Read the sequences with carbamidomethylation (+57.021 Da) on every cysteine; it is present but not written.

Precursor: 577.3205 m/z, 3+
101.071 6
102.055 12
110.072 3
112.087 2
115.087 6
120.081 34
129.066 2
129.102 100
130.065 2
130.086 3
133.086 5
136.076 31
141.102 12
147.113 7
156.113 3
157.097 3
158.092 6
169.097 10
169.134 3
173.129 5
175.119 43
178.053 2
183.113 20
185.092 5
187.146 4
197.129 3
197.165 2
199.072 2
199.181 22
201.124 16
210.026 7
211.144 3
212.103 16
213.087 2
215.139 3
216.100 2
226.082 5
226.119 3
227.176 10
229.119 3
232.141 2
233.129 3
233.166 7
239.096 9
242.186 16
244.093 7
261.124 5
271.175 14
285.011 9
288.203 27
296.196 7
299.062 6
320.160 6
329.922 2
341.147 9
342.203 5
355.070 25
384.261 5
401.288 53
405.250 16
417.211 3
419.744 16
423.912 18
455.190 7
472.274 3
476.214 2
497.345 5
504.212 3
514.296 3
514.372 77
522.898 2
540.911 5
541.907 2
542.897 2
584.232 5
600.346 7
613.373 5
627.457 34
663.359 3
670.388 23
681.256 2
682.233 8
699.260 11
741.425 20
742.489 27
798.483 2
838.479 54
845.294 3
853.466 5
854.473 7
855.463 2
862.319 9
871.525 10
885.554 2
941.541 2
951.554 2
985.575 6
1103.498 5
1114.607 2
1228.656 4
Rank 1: LKYPNENEDILLLR [very high, 99%]
Modified residues: none
Molecular formula: C78H128N20O24
Calculated mass: 1728.9410 Da
Intensity explained: 41%
Bonds covered: 12 of 13
Precursor neutral mass: 1728.940 Da
Order taken from the database: L1-K2
Explained peaks: imm E at 102.055 | imm R-NH3 at 112.087 | imm Y at 136.076 | y1-NH3 at 158.092 | y1 at 175.119 | b2 at 242.186 | y2-NH3 at 271.175 | y2 at 288.203 | int PNE at 341.147 | int DIL at 342.203 | y3-NH3 at 384.261 | y3 at 401.288 | b3 at 405.250 | int PNEN at 455.190 | y4-NH3 at 497.345 | int YPNE at 504.212 | y4 at 514.372 | int PNENE at 584.232 | y5 at 627.457 | y11^2 at 663.359 | int PNENED at 699.260 | y6 at 742.489 | y7 at 871.525 | y8 at 985.575 | b9 at 1103.498 | y9 at 1114.607 | y10 at 1228.656

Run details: Sample origin: Homo sapiens. Recorded for this sample: material: ejaculated spermatozoa. Digestion protease: trypsin. Fragmentation | HCD.